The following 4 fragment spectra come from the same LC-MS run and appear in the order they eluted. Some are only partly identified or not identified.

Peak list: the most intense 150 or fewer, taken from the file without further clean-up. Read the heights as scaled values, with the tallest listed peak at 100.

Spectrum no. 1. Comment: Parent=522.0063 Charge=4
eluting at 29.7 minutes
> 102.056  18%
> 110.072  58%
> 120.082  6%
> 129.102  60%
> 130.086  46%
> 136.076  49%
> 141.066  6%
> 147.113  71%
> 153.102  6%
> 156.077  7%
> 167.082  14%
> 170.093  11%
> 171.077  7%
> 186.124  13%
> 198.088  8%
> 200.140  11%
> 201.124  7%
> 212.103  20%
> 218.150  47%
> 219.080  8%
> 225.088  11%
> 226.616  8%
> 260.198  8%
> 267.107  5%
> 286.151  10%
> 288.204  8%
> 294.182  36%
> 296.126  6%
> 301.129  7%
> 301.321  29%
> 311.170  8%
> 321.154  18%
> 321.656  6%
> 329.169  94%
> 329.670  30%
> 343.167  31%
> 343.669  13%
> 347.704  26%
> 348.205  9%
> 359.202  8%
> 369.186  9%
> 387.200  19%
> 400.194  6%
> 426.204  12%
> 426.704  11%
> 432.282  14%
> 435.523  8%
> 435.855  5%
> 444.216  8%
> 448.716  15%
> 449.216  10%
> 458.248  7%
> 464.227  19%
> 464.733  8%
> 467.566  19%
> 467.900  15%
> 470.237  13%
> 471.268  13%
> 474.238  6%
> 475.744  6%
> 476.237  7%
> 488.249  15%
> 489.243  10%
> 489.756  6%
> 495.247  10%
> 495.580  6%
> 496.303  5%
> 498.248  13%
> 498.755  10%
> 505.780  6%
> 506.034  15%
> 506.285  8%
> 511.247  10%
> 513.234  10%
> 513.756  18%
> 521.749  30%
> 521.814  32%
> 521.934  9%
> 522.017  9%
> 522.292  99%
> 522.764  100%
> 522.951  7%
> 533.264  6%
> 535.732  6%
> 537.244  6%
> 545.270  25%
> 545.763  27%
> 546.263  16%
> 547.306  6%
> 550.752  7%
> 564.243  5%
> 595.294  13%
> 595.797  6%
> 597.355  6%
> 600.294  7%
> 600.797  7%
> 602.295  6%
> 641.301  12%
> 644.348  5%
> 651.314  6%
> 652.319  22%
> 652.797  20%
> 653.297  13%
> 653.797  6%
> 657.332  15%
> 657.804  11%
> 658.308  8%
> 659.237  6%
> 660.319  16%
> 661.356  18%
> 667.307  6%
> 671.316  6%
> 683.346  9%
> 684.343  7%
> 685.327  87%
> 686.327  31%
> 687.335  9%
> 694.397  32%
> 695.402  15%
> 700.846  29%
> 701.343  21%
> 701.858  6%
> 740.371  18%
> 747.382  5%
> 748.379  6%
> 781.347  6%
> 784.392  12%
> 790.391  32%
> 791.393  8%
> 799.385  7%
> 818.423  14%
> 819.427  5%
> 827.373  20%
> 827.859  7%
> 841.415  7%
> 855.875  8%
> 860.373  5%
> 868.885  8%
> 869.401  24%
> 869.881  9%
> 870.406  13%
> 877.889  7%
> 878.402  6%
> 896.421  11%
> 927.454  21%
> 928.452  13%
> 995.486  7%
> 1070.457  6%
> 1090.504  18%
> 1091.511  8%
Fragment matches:
685.33 b7
147.11 y1
129.10 y1-H2O
110.07 imm H
136.08 imm Y
218.15 y2
130.09 y1-NH3
790.39 y7
686.33 b7 isotope
343.17 b7++
700.85 y12++
545.76 y9++
545.27 b5
652.32 y11++
927.45 y8
701.34 y12++ isotope
827.37 b15++
212.10 internal-PN
467.57 y12+++
387.20 b3
464.23 y8++
661.36 y6
102.06 imm E
546.26 y9++ isotope
488.25 b4
448.72 b9++
657.33 a7
467.90 y12+++ isotope
432.28 y4
595.29 y10++
498.25 b10++
343.67 b7++ isotope
470.24 b4-H2O
928.45 y8 isotope
896.42 b9
200.14 y2-H2O
449.22 b9++ isotope
489.24 b10-H2O++
498.76 b10++ isotope
286.15 b2
687.34 b7 2nd isotope
369.19 b3-H2O
868.89 b16-H2O++
311.17 internal-PNV
359.20 a3
198.09 internal-GT[Dehydrated]G
791.39 y7 isotope
464.73 y8++ isotope
877.89 b16++
201.12 y2-NH3
301.13 internal-YH
799.39 y15++
995.49 b10
595.80 y10++ isotope
474.24 internal-PNVY
878.40 b9-H2O
547.31 y5
537.24 y9-NH3++
533.26 y15+++
141.07 internal-GT[Dehydrated]
267.11 internal-HE
Likeliest peptide: RETTGT[Dehydrated]GPNVYHENDTIAK
Est. probability: 0.85

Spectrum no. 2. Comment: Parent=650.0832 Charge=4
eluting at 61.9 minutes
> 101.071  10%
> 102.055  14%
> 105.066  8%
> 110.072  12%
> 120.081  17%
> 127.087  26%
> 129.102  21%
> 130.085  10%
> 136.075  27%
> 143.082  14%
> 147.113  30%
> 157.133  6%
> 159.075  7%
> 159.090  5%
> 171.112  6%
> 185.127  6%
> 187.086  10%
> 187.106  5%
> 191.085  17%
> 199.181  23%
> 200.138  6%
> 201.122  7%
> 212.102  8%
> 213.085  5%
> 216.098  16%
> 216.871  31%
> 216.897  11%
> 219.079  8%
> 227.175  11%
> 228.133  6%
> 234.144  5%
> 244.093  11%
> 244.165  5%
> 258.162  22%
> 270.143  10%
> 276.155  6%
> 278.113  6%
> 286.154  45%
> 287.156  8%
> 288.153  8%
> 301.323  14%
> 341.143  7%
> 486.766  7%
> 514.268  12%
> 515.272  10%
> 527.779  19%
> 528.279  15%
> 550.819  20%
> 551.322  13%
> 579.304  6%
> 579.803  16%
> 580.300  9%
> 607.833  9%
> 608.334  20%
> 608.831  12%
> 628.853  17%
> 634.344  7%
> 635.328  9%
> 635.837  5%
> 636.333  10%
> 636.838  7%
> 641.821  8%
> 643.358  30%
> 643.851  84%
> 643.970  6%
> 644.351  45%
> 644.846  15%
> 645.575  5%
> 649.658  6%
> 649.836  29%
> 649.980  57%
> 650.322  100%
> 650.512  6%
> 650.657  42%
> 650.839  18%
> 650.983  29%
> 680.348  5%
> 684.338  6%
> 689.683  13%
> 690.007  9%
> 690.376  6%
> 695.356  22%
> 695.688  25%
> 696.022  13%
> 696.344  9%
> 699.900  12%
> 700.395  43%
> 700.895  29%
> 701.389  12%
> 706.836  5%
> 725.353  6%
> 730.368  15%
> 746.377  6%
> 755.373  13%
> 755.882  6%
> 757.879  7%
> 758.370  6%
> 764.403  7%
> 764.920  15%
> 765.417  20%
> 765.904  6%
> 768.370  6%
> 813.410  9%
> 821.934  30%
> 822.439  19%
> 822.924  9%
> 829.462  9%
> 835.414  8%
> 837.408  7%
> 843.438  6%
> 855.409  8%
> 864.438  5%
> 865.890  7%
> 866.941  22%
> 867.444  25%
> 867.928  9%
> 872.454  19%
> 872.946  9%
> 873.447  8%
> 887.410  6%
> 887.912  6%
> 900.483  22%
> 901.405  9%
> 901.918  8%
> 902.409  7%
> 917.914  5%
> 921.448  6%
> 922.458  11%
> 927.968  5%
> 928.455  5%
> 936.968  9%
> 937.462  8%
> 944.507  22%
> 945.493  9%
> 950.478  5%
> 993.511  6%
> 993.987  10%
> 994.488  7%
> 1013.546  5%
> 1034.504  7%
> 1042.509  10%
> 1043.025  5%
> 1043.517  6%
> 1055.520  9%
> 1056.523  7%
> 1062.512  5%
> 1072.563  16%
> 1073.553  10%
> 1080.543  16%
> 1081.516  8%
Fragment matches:
643.85 y11++
286.15 b2
644.35 y11++ isotope
700.40 y12++
821.93 y14++
147.11 y1
700.90 y12++ isotope
695.69 y18+++ isotope
258.16 a2
695.36 y18+++
129.10 y1-H2O
765.42 y13++ isotope
608.33 y10++
550.82 y9++
822.44 y14++ isotope
872.45 y15++
764.92 y13++
102.06 imm E
551.32 y9++ isotope
696.02 y18+++ 2nd isotope
514.27 b4
608.83 y10++ isotope
993.99 y17++
101.07 imm Q
1042.51 y18++
130.09 y1-NH3
813.41 y14-NH3++
635.33 y11-NH3++
936.97 y16++
937.46 y16++ isotope
287.16 b2 isotope
341.14 internal-PNE
994.49 y17++ isotope
725.35 b6
200.14 y3-NH3++
159.09 imm W
645.58 precursor-H2O++++
927.97 y16-H2O++
928.46 y16-NH3++
Likeliest peptide: VWLDPNETNEIAN[Deamidated]ANSRQQIRK
Est. probability: 0.90

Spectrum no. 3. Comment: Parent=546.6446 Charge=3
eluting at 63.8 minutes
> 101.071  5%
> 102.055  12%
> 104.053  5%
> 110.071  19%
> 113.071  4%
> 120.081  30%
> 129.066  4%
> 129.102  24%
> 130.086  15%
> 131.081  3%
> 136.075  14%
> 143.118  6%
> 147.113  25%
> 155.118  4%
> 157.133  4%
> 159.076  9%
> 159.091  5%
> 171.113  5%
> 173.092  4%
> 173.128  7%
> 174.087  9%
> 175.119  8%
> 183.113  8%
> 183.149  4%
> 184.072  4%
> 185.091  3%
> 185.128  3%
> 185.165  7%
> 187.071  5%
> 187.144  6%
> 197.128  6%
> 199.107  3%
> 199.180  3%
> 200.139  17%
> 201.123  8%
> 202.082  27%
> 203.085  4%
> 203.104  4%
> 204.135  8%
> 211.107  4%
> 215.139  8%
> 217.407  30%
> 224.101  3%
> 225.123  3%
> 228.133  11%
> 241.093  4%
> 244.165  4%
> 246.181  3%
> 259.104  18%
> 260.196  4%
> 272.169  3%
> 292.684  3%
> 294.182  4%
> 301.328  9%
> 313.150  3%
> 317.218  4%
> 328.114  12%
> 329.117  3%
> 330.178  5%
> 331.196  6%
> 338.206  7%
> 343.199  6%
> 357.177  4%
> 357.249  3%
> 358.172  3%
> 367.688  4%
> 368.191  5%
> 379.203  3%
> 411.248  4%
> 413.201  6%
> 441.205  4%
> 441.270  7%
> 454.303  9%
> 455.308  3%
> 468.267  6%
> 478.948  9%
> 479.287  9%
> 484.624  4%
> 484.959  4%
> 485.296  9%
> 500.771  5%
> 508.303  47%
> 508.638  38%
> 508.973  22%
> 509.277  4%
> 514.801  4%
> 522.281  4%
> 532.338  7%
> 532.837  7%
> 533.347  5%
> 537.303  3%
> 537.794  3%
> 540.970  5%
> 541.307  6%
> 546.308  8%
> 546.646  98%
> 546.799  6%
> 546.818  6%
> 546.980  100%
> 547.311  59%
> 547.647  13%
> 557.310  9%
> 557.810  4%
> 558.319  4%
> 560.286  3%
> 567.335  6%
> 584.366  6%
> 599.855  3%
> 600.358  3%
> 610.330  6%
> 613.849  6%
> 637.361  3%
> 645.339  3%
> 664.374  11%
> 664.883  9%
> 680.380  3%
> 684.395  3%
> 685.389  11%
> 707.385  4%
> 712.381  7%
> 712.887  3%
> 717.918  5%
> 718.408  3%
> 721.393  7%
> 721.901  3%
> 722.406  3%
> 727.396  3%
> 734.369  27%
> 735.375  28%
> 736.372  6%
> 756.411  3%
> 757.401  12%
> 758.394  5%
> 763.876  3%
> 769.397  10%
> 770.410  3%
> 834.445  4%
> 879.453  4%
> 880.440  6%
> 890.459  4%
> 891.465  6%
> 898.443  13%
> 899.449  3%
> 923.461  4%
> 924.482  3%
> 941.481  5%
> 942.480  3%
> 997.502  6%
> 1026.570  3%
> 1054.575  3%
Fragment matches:
546.98 precursor+++ isotope
546.65 precursor+++
547.31 precursor+++ 2nd isotope
508.30 y14+++
508.64 y14+++ isotope
120.08 imm F
508.97 y14+++ 2nd isotope
547.65 precursor+++ 3rd isotope
757.40 b7
485.30 y4
159.08 a2
175.12 y1
441.27 y8++
610.33 b6
567.34 y5-NH3
541.31 precursor-NH3+++ isotope
468.27 y4-NH3
584.37 y5
717.92 y13-NH3++
941.48 b9
187.07 b2
540.97 precursor-NH3+++
484.96 y13+++ isotope
923.46 b9-H2O
484.62 y13+++
514.80 y9++
411.25 y3-NH3
379.20 b7++
599.86 y11++
292.68 y5++
942.48 b9 isotope
272.17 y2
600.36 y11++ isotope
1054.58 b10
1026.57 a10
Likeliest peptide: DAPRAVFPSIVGRPR
Est. probability: 0.90

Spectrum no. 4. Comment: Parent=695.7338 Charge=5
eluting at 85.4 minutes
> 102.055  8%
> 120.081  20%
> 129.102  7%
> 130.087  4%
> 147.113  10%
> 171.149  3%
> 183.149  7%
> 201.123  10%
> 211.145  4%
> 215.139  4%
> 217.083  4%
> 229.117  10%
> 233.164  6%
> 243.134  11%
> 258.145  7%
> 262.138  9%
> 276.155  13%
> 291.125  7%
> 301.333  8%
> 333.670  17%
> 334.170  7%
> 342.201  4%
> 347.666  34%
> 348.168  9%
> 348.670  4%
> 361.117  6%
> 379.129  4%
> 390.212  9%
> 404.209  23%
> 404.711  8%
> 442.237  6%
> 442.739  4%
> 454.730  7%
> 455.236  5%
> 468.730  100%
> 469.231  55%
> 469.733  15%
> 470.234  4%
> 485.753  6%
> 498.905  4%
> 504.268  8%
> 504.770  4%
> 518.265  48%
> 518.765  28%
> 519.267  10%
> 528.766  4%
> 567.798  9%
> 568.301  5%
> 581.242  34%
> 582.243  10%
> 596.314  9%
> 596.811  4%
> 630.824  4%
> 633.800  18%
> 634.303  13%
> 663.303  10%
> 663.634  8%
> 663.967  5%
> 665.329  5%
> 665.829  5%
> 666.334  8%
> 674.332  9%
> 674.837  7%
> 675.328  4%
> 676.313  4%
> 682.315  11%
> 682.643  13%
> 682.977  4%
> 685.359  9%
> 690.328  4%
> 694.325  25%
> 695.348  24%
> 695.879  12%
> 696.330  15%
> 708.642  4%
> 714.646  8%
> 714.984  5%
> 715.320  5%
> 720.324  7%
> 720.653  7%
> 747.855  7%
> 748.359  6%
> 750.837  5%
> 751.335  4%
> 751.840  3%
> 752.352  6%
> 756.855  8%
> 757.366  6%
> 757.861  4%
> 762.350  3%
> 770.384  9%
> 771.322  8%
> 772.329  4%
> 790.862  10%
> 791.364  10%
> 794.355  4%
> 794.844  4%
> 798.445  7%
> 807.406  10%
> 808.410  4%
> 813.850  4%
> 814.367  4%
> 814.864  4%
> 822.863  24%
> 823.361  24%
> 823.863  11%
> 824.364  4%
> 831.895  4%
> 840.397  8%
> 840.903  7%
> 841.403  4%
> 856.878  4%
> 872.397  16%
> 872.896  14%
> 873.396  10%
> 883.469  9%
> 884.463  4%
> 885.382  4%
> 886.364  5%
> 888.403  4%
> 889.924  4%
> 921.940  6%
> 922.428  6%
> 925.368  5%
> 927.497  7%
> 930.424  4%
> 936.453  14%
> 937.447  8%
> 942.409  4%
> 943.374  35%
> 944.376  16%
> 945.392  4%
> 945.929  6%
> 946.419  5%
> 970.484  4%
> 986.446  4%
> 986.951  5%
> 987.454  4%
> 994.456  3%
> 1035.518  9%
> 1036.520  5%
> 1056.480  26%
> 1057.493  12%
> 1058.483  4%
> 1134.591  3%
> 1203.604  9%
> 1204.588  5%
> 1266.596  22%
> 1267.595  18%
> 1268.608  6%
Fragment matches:
822.86 y14-NH3++
823.36 y14-NH3++ isotope
120.08 imm F
276.16 y2
823.86 y14-NH3++ 2nd isotope
682.32 y18+++
147.11 y1
663.30 y17+++
685.36 b6
1203.60 b10
102.06 imm E
663.63 y17+++ isotope
258.15 y2-H2O
927.50 b8
720.65 y19+++ isotope
129.10 y1-H2O
798.45 b7
720.32 y19+++
945.93 y16++
663.97 y17+++ 2nd isotope
824.36 y14-NH3++ 3rd isotope
130.09 y1-NH3
528.77 b9++
888.40 y15++
994.46 y17++
Likeliest peptide: TNRLAELEEFINGPN[Deamidated]NAHIQQVGDRCYDEK
Est. probability: 0.40
Could also be: TNRLAELEEFIN[Deamidated]GPNNAHIQQVGDRCYDEK 0.20; TNRLAELEEFINGPNN[Deamidated]AHIQQVGDRCYDEK 0.15
The site of the modification is ambiguous.

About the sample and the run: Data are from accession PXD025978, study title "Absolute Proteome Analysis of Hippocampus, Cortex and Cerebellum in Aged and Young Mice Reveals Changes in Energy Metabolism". The sample under study is from Mus musculus. Recorded for this sample: strain: C57BL/10J; extract: SDS lysate, MED FASP LysC and trypsin digest. Proteolysis: trypsin. The instrument was Q Exactive HF, and the fragmentation method was HCD.